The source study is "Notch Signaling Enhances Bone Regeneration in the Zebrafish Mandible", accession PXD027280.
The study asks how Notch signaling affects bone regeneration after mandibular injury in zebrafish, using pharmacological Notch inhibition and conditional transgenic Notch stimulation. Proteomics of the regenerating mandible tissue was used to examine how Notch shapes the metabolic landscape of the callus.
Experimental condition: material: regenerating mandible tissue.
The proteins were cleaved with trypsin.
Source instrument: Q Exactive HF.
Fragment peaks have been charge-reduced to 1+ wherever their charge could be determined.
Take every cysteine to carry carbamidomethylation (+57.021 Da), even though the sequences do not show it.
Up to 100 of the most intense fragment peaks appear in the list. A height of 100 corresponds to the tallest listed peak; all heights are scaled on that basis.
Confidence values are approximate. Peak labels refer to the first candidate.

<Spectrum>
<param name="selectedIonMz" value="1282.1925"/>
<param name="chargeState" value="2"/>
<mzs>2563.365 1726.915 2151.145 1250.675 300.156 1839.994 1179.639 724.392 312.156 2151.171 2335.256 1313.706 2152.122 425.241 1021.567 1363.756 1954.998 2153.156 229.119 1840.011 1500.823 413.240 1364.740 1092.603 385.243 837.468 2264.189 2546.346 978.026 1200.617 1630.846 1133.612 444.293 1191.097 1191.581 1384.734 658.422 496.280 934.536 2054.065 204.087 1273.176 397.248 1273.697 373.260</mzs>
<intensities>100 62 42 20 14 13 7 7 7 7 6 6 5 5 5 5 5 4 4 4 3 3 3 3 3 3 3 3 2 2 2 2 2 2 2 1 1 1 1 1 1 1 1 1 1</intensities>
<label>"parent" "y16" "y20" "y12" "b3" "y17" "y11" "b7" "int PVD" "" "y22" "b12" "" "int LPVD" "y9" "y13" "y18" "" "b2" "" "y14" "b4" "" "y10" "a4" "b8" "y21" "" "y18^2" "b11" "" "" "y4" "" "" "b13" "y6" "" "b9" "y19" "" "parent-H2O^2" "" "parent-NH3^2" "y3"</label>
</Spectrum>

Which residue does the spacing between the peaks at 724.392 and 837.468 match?
The spacing of 113.076 matches leucine or isoleucine (L/I), whose residue mass is 113.084.

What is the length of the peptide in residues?
Number of residues: 24.

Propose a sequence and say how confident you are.
VEALPVDLPEHIASASFETLAVVR
Assignment confidence: 0.99
Other contenders: none in contention